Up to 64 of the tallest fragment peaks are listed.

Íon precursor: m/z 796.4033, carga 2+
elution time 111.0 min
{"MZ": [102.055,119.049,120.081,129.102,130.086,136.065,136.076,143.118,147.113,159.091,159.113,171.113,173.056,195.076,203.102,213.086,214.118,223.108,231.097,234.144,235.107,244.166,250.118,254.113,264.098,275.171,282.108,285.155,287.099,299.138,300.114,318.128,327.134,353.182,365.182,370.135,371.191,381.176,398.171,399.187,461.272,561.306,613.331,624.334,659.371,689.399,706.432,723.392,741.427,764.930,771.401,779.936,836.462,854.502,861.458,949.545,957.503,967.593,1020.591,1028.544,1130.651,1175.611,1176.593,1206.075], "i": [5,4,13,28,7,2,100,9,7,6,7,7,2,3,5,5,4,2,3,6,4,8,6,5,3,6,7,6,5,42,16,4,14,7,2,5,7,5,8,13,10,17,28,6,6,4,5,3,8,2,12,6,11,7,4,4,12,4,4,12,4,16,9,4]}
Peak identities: 147.113: y1 +K, 275.171: y2 +Q, 461.272: y4 +SV, 624.334: y5 +Y, 771.401: y6 +F, 957.503: y8 +SV, 1028.544: y9 +A, 1175.611: y10 +F, 231.097: b2 +ET, 318.128: b3 +S, 129.102: y1-H2O, 130.086: y1-NH3, 213.086: b2-H2O, 399.187: b4-H2O, 102.055: a1, 203.102: a2, 398.171: int FYS, 120.081: immonium F, 136.076: immonium Y
Best candidate: ETSVFASVFYSVQK
Confidence in the match: near certain
Other possibilities: none close
Modified residues: none
Elemental formula: C74H110N16O23
Calculated monoisotopic mass: 1590.7930 Da
Precursor error: -0.6 ppm
Share of listed intensity explained: 45%
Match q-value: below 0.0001
Source protein: URB2 ribosome biogenesis 2 homolog (S. cerevisiae) (Urb2, E9Q7L1)
Precursor neutral mass: 1590.792 Da
Order not fixed by the main ion series: E1-T2, S7-V8, S11-V12

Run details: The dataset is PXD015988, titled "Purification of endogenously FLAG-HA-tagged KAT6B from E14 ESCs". In terms of species, the sample is from Mus musculus. Conditions of this sample: strain: E14 embryonic stem cells; material: nuclear extract; genotype: endogenous N-terminal FLAG-HA-tagged Kat6b; treatment: FLAG affinity purification, bait KAT6B; extract: anti-FLAG pull-down eluate, in-gel trypsin digest. Digestion was done with trypsin. The mass spectrometer used was Orbitrap Fusion Lumos, with HCD as the fragmentation method.